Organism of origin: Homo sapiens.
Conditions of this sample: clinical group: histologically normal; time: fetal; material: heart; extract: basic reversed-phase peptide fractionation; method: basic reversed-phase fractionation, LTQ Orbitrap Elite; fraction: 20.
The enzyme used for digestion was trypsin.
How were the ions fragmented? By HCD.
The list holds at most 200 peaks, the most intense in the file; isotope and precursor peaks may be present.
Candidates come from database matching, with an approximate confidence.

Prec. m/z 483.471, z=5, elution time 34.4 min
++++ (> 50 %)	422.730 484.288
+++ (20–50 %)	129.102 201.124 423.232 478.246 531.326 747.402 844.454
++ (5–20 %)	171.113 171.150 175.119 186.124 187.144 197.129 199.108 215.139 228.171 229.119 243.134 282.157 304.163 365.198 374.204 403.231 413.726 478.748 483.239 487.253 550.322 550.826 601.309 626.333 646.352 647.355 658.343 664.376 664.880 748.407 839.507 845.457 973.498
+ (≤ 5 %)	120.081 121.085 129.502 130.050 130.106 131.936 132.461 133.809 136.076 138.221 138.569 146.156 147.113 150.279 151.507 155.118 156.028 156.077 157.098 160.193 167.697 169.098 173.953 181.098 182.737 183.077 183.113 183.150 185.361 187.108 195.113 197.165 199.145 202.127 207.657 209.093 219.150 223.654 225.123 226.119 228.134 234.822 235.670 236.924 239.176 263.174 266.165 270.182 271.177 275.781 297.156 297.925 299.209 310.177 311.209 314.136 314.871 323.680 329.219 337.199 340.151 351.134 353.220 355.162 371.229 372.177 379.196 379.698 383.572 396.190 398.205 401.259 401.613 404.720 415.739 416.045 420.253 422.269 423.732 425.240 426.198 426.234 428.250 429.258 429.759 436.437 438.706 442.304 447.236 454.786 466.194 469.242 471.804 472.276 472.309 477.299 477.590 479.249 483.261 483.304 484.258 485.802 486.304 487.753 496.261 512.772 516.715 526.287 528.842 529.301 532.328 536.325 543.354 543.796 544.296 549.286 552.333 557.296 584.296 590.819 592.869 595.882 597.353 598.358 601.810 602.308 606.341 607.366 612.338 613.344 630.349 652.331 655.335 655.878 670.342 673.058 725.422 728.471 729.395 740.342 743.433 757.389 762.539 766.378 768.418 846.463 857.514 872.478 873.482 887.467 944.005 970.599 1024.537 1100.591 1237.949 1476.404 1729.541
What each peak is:
175.119  y_1 +R
304.163  y_2 +E
403.231  y_3 +V
531.326  y_4 +K
266.165  y_4²⁺
646.352  y_5 +D
323.680  y_5²⁺
747.402  y_6 +T
374.204  y_6²⁺
844.454  y_7 +P
422.730  y_7²⁺
282.157  y_7³⁺
973.498  y_8 +E
487.253  y_8²⁺
543.796  y_9²⁺ +I
601.309  y_10²⁺ +D
729.395  y_19³⁺
228.171  b_2 +VK
329.219  b_3 +T
442.304  b_4 +L
543.354  b_5 +T
728.471  b_7 +GK
857.514  b_8 +E
429.258  b_8²⁺
970.599  b_9 +I
485.802  b_9²⁺
550.322  b_10²⁺ +E
664.376  b_12²⁺ +ID
365.198  y_6-H2O²⁺
413.726  y_7-H2O²⁺
478.246  y_8-H2O²⁺
311.209  b_3-H2O
263.174  b_5-H2O²⁺
839.507  b_8-H2O
420.253  b_8-H2O²⁺
171.113  internal PT-CO
181.098  internal PT-H2O
186.124  internal GK
187.144  internal TL-CO
197.129  internal TL-H2O
199.108  internal PT
201.124  internal ID-CO
215.139  internal TL
225.123  internal EI-H2O
229.119  internal ID
243.134  internal EI
314.136  internal PTD
353.220  internal KEI-H2O
371.229  internal KEI
372.177  internal EIE
428.250  internal GKEI
670.342  internal PTDKVE
202.127  internal ID-CO M+1
423.232  y_7²⁺ M+1
423.732  y_7²⁺ M+2
429.759  b_8²⁺ M+1
478.748  y_8-H2O²⁺ M+1
479.249  y_8-H2O²⁺ M+2
486.304  b_9²⁺ M+1
487.753  y_8²⁺ M+1
532.328  y_4 M+1
544.296  y_9²⁺ M+1
550.826  b_10²⁺ M+1
601.810  y_10²⁺ M+1
602.308  y_10²⁺ M+2
647.355  y_5 M+1
664.880  b_12²⁺ M+1
748.407  y_6 M+1
845.457  y_7 M+1
846.463  y_7 M+2
Putative IDs:
* VKTLTGKEIEIDIEPTDKVER	0.99
Modified residues: none; Molecular formula: C105H181N27O37; Bonds covered: 18 of 20; Source protein: Ubiquitin-like protein NEDD8 (NEDD8, Q15843); Protein positions: 5-25; Organism: Homo sapiens